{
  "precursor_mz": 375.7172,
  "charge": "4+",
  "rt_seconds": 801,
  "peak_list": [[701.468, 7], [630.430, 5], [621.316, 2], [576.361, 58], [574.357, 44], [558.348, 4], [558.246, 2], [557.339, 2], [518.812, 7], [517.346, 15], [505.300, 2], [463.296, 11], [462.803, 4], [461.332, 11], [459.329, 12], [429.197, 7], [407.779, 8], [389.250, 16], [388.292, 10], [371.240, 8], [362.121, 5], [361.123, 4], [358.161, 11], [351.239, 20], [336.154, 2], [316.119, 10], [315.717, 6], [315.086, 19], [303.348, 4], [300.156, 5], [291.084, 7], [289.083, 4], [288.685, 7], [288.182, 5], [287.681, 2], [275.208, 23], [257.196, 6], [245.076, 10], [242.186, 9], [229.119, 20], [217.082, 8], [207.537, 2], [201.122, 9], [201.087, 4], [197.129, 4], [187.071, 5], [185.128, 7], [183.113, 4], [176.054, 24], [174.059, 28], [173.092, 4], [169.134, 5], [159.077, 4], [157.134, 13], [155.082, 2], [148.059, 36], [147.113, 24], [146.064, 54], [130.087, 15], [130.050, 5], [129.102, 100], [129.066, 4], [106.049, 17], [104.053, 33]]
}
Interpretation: LDEAEQLALKGGKK - toss-up; or LDEAEQIALKGGKK - toss-up
Observed mass: 1498.840 Da
Explained peaks under the best match: 129.102: y1-H2O; 147.113: y1; 275.208: y2; 229.119: b2; 351.239: y7++; 389.250: y4; 130.087: y1-NH3; 517.346: y5; 358.161: b3; 463.296: y9-NH3++; 201.122: a2; 407.779: y8++; 371.240: y4-H2O; 429.197: b4; 701.468: y7; 257.196: y2-H2O; 315.717: y6++; 630.430: y6; 558.246: b5

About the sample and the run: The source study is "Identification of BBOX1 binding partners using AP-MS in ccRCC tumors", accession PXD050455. The sample was taken from Homo sapiens. Conditions of this sample: material: cell-derived xenograft tumor; extract: HA-agarose immunoprecipitate, tryptic digest. The digesting enzyme was trypsin. The instrument was Q Exactive HF, and the fragmentation method was HCD.